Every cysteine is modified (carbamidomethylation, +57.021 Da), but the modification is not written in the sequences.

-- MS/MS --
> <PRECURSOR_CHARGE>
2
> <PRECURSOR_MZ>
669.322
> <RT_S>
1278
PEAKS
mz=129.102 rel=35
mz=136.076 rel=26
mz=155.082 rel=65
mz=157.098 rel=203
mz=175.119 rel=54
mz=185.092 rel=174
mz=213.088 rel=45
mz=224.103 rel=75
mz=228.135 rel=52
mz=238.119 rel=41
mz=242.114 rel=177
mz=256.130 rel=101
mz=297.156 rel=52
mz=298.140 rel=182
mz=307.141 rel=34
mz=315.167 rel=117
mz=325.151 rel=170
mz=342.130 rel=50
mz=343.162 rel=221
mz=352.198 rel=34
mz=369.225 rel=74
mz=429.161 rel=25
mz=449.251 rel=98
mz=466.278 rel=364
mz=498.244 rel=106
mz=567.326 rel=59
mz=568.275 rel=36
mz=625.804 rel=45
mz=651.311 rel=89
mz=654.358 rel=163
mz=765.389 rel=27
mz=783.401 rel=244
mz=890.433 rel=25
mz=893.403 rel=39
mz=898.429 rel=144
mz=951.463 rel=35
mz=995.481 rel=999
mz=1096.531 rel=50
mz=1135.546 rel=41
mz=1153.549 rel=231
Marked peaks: y9 = 995.481 | y4 = 466.278 | y7 = 783.401 | y11 = 1153.549 | b4 = 343.162 | a2 = 157.098 | b3 = 242.114 | b2 = 185.092 | b4-H2O = 325.151 | y6 = 654.358 | y8 = 898.429 | a4 = 315.167 | y9^2 = 498.244 | int. PGT = 256.130 | y4-NH3 = 449.251 | b3-H2O = 224.103 | y3 = 369.225 | int. PG = 155.082 | y5 = 567.326 | y1 = 175.119 | int. PDE = 342.130 | y10 = 1096.531 | int. PD = 213.088 | y12^2 = 625.804 | y11-H2O = 1135.546 | int. PGT-H2O = 238.119 | y11-H2O^2 = 568.275 | y3-NH3 = 352.198 | y7-H2O = 765.389 | int. PDES = 429.161
Top candidate: SPGTPDESTPPPR
Confidence: firm
Mods: none; Calculated mass: 1336.6259 Da; Share of listed intensity explained: 88%; Precursor neutral mass: 1336.629 Da

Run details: The sample under study is from Homo sapiens. Sample conditions: clinical group: histologically normal; time: adult; material: pancreas; extract: basic reversed-phase peptide fractionation; method: basic reversed-phase fractionation, LTQ Orbitrap Elite; fraction: 09. The fragments were produced by HCD.